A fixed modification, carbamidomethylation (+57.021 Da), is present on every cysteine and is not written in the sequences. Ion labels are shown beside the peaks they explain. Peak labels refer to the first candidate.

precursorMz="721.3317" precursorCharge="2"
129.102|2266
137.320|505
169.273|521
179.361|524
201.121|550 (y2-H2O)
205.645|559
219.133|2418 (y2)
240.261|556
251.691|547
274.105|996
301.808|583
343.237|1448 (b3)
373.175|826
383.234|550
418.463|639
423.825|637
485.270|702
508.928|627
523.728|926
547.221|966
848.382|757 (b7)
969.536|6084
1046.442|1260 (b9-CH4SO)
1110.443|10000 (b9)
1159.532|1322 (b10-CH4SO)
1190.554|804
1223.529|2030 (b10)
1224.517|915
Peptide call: KLTDNEM[Oxidation]M[Oxidation]DLLS
Certainty: 90%
Next best: none close
Mods: oxidation on M7 and oxidation on M8; Calculated monoisotopic mass: 1440.6476 Da; Mass error: +0.8 ppm; Explained intensity: 49%; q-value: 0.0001; Protein match: SCY1-like protein 2 (LOC113500054, A0A7E5W7P2); Protein positions: 830-841; Protein's organism: Trichoplusia ni; Residues whose order the peaks leave open: K1-T3, D4-M7, M8-D9, L11-S12

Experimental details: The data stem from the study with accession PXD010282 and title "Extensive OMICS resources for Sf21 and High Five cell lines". Species in the dataset: Spodoptera frugiperda and Trichoplusia ni. Sample conditions: strain: High Five; material: cells; extract: tryptic peptides, high pH reversed-phase prefractionated; method: MaxQuant Andromeda peak list, HCD FTMS. The digesting enzyme was trypsin. Peaks come from MaxQuant's processed lists, in which most multiply charged fragments are given as 1+.